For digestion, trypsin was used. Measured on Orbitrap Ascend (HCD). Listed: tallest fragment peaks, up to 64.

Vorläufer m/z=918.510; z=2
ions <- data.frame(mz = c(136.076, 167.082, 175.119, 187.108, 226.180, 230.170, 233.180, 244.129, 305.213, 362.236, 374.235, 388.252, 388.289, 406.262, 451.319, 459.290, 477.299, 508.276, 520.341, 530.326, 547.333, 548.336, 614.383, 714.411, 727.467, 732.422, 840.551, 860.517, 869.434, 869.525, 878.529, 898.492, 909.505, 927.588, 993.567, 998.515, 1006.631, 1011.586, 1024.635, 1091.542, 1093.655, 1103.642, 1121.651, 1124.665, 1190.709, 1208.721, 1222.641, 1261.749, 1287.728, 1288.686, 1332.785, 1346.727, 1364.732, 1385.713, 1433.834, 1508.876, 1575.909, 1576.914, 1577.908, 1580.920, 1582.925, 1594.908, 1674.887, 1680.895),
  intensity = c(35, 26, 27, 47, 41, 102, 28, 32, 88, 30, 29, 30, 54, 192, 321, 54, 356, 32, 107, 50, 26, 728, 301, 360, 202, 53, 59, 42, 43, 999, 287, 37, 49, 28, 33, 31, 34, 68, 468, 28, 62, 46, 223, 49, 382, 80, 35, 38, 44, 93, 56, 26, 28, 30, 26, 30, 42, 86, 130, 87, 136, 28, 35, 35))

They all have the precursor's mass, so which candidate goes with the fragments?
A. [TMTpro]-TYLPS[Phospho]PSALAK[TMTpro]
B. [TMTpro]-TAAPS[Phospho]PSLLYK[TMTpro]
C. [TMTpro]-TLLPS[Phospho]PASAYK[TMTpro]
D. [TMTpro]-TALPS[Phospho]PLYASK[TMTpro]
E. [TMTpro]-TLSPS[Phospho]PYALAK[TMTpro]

B, that is, [TMTpro]-TAAPS[Phospho]PSLLYK[TMTpro]. The matched b and y ions number 3 for A, 12 for B, 5 for C, 4 for D and 4 for E.

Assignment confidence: confident
Identified fragments: precursor-H3PO4^2 869.525, b3 548.336, y6 1024.635, y8-H3PO4 1190.709, b5-H3PO4 714.411, b2 477.299, y1 451.319, y2 614.383, y3 727.467, b1 406.262, a3 520.341, y8 1288.686, whole tag 305.213, b8-H3PO4 1011.586, y7-H3PO4 1093.655, y4 840.551, y10-H3PO4 1332.785, b2-H2O 459.290, b3-H2O 530.326, precursor-H2O^2 909.505, b9-H3PO4 1124.665, b10-H3PO4 1287.728, y9-H3PO4 1261.749, b7-H3PO4 898.492, b9 1222.641, imm(Y) 136.076, y6-H2O 1006.631, b10 1385.713, b8-H2O 1091.542, y5 927.588, y7-H3PO4^2 547.333